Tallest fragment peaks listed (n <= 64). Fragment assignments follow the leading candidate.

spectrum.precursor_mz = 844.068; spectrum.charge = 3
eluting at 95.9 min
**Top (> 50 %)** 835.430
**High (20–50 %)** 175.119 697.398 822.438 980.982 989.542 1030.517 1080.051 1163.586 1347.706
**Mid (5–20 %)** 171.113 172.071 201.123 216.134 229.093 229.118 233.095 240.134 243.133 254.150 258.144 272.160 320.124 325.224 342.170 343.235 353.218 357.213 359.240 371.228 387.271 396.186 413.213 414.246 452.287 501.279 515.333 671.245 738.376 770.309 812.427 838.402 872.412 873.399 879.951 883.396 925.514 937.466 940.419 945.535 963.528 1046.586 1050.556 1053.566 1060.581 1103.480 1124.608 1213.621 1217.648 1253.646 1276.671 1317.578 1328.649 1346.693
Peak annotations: 175.119 [y1+] | 233.095 [a2+] | 359.240 [y3+] | 671.245 [b6+] | 738.376 [y6+] | 770.309 [b7+] | 835.430 [y7+] | 883.396 [b8+] | 940.419 [b9+] | 963.528 [y8+] | 1050.556 [y9+] | 1103.480 [b10+] | 1213.621 [y10+] | 1317.578 [b12+] | 1328.649 [y11+]
ID: EMTDHGVLGYVDYSKPYTDAIR (confidence 99%)
Modified residues: none; Formula: C112H168N28O37S; Monoisotopic mass: 2529.1846 Da; Cleavages seen: 13 of 21; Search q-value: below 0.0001; Organism: Ruegeria pomeroyi

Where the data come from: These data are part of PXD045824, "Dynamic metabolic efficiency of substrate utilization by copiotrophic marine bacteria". The study covers Alteromonas macleodii and Ruegeria pomeroyi DSS-3. Sample details: strain: DSS-3; material: cells; medium: glucose + acetate. The proteins underwent trypsin digestion. Instrument of acquisition: Orbitrap Fusion.